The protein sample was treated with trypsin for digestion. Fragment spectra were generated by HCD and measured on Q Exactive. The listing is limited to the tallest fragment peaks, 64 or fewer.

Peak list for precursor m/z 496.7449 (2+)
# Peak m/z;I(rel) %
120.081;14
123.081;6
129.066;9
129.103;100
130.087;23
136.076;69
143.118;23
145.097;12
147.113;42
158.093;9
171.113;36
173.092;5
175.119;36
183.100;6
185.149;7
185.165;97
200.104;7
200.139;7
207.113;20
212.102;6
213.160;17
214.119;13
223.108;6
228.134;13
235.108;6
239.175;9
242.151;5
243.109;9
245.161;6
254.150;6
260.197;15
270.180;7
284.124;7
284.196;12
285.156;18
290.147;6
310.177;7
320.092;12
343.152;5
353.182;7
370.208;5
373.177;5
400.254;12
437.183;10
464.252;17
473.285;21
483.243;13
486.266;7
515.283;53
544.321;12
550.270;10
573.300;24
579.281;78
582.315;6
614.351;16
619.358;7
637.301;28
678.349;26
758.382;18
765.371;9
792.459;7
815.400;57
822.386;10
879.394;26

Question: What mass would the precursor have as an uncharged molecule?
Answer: That works out to 991.475 Da: (m/z − 1.00728) × 2.

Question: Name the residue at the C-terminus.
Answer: Arginine, written R.

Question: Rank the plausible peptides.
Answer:
1. IGGQSIM(+15.99)DR (0.99)

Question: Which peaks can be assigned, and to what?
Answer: 143.118 is a(2), 158.093 is y(1)-NH3, 171.113 is b(2), 175.119 is y(1), 200.139 is a(3), 228.134 is b(3), 290.147 is y(2), 437.183 is y(3), 486.266 is y(4)-CH4SO, 550.270 is y(4), 573.300 is y(5)-CH4SO, 637.301 is y(5), 758.382 is y(7)-CH4SO, 815.400 is y(8)-CH4SO, 822.386 is y(7), 879.394 is y(8)

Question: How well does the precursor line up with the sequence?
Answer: Theory gives m/z 496.7451; the error is then -0.4 ppm.